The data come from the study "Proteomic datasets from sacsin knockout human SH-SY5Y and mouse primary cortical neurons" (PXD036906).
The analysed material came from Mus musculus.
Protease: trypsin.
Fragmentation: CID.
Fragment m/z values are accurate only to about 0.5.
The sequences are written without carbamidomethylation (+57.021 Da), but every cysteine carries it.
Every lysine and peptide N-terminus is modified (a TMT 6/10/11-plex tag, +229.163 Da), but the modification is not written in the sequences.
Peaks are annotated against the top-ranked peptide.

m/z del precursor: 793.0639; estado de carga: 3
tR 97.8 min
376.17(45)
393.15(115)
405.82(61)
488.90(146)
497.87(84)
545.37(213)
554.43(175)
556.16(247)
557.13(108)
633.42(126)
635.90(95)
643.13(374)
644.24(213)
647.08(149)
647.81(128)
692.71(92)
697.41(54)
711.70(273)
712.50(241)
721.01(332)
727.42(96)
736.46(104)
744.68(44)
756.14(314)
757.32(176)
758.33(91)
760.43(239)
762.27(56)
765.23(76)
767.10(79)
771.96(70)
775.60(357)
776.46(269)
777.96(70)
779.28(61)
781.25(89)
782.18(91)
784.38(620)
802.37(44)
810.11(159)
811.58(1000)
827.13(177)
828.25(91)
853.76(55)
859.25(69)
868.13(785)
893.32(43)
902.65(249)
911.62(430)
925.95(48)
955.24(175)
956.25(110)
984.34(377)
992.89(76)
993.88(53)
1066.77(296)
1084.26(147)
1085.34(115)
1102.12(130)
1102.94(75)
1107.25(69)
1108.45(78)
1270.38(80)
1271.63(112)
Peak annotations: [(556.16, "y4"), (643.13, "y5"), (756.14, "y6"), (827.13, "y7"), (955.24, "y8"), (1084.26, "y9"), (1270.38, "y10"), (635.90, "y10²⁺"), (692.71, "y11²⁺"), (784.38, "y13²⁺"), (810.11, "b5"), (1107.25, "b8"), (647.08, "b9²⁺"), (711.70, "b10²⁺"), (775.60, "b11²⁺"), (811.58, "b12²⁺"), (868.13, "b13²⁺"), (911.62, "b14²⁺"), (992.89, "b15²⁺"), (1066.77, "b16²⁺"), (1102.12, "b17²⁺"), (782.18, "a5"), (984.34, "b15-NH3²⁺ or b15-H2O²⁺"), (557.13, "y4+i"), (757.32, "y6+i"), (828.25, "y7+i"), (956.25, "y8+i"), (1085.34, "y9+i")]
Candidate: HGEQEPSLWEQALSYFAR
Estimated probability: 0.99
Theoretical neutral mass: 2376.1701 Da; Matched intensity: 63%; Taxon: Mus musculus